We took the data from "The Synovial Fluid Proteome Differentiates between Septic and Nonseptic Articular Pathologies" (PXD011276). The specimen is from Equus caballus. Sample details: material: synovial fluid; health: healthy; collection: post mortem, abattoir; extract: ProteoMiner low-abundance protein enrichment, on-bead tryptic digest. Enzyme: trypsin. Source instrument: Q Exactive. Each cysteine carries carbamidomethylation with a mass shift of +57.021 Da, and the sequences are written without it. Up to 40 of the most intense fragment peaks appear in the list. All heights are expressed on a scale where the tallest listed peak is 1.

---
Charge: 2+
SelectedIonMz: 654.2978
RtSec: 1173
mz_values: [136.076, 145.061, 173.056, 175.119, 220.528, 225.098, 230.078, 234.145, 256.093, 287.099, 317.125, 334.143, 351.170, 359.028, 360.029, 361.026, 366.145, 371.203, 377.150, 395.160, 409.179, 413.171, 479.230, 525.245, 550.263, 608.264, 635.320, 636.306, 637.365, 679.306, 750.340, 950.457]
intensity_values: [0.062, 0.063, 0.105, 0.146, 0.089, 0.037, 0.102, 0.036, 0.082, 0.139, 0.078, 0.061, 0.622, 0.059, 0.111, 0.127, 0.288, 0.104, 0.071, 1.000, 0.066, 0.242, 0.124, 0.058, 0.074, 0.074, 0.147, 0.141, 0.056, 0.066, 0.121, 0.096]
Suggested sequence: DGGGASLAEYH[Oxidation]SK
Posterior probability: 55%
Other possibilities: other 45%
Peaks accounted for:
- b4, 287.10
- y6, 750.34
- b2, 173.06
- b3, 230.08
- y8, 950.46
- y4, 550.26
- y5, 679.31
- a2, 145.06
- immonium Y, 136.08
- y2, 234.15